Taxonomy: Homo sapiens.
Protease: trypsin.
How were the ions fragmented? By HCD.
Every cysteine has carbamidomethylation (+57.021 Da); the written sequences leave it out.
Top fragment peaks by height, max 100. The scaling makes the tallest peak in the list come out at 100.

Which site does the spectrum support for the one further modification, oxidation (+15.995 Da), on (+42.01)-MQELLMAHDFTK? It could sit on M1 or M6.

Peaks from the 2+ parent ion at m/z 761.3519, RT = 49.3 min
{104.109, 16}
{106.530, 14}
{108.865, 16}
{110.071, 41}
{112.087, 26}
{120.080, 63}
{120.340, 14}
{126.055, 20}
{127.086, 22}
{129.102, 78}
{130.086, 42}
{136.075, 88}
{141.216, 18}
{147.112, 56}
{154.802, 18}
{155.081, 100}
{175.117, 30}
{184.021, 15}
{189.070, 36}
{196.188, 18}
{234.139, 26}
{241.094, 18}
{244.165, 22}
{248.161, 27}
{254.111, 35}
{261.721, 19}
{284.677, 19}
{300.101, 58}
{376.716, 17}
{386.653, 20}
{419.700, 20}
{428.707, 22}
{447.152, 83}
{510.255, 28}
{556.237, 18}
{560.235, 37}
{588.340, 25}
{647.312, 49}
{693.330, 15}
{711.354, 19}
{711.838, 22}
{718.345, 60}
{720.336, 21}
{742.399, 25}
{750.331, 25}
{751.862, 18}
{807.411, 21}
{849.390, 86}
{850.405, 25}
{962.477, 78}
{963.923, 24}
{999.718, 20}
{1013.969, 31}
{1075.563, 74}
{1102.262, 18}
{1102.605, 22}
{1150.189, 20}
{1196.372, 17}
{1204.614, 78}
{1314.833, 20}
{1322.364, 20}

The answer is M1, corresponding to (+42.01)-M(+15.99)QELLMAHDFTK. A modification at M1 accounts for b3 at 447.152, y7 at 849.390 and y8 at 962.477, whereas one at M6 does not.

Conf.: 99%
Peak identities: 110.071: imm(H), 120.080: imm(F), 129.102: y1-H2O, 130.086: y1-NH3, 147.112: y1, 248.161: y2, 254.111: b2-CH4SO, 300.101: b2-H2O, 447.152: b3, 510.255: y4, 560.235: b4, 647.312: y5, 718.345: y6, 849.390: y7, 962.477: y8, 1075.563: y9, 1204.614: y10